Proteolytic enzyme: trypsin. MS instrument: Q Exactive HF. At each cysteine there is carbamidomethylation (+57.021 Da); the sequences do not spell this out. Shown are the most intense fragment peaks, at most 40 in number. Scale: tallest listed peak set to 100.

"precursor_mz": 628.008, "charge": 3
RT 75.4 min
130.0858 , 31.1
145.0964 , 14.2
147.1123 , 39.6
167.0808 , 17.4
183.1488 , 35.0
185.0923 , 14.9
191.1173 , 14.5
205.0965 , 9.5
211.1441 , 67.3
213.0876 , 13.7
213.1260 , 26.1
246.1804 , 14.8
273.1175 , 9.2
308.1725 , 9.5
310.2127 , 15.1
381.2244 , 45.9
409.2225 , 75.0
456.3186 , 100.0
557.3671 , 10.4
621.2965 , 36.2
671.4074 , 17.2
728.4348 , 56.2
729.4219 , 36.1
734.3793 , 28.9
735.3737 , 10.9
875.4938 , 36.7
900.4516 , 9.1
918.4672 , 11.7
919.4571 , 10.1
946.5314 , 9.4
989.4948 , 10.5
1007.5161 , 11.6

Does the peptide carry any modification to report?
No, none.

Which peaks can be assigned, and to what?
147.1123 y1 +K | 246.1804 y2 +V | 456.3186 y4 +PL | 557.3671 y5 +T | 671.4074 y6 +N | 728.4348 y7 +G | 875.4938 y8 +F | 946.5314 y9 +A | 409.2225 b4 | 621.2965 b6 +PD | 734.3793 b7 +I | 1007.5161 b10 +TTA | 130.0858 y1-NH3 | 918.4672 b9-H2O | 989.4948 b10-H2O | 381.2244 a4 | 183.1488 PL-CO internal | 185.0923 PD-CO internal | 205.0965 FG internal | 211.1441 PL internal | 213.0876 PD internal | 273.1175 GNT internal | 308.1725 GIH internal | 310.2127 PLV internal

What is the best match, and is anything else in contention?
- TGIHPDITTAFGNTPLVK | confident

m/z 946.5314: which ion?
m/z: 946.5314 | Ion: y9 | Description: the last 9 residues (AFGNTPLVK), charge 1+

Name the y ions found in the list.
y1, y2, y4, y5, y6, y7, y8 and y9.

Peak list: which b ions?
b4, b6, b7 and b10.